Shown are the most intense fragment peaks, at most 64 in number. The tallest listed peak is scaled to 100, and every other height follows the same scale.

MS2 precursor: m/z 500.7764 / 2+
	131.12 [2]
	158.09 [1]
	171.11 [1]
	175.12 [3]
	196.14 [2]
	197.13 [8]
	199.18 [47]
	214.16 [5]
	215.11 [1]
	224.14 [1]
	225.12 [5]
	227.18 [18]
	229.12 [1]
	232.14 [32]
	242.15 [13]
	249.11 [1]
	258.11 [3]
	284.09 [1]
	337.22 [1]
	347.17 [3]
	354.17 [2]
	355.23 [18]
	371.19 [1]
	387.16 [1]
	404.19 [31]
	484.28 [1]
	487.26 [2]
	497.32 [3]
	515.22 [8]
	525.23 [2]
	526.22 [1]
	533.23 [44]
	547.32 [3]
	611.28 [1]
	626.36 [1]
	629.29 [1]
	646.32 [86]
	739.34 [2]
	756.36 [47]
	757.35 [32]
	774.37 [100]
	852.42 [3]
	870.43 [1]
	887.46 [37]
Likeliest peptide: ILQLEGDGR
Confidence in the match: 0.99
Other contenders: none in contention
Modifications: none
Molecular formula: C42H73N13O15
Matched intensity: 92%
Bond coverage: 8 of 8
Protein match: Spectrin beta chain, non-erythrocytic 1 isoform X1 (LOC113507246, A0A7E5WZP3)
Order not shown by the fragments: none
Fragment ions: [(175.12, "y(1)"), (232.14, "y(2)"), (347.17, "y(3)"), (404.19, "y(4)"), (533.23, "y(5)"), (646.32, "y(6)"), (774.37, "y(7)"), (887.46, "y(8)"), (227.18, "b(2)"), (355.23, "b(3)"), (158.09, "y(1)-NH3"), (215.11, "y(2)-NH3"), (387.16, "y(4)-NH3"), (515.22, "y(5)-H2O"), (258.11, "y(5)-H2O++"), (629.29, "y(6)-NH3"), (756.36, "y(7)-H2O"), (757.35, "y(7)-NH3"), (870.43, "y(8)-NH3"), (337.22, "b(3)-H2O"), (199.18, "a(2)"), (214.16, "int(LQ-CO)"), (242.15, "int(LQ)"), (371.19, "int(QLE)"), (484.28, "int(LQLE)")]

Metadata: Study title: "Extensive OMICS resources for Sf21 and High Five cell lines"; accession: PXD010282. The study's record names Spodoptera frugiperda and Trichoplusia ni. The sample: strain: High Five; material: cells; extract: tryptic peptides, high pH reversed-phase prefractionated; method: MaxQuant Andromeda peak list, HCD FTMS. Proteolysis: trypsin. Fragments with a clear isotope pattern were recalculated as singly charged ions.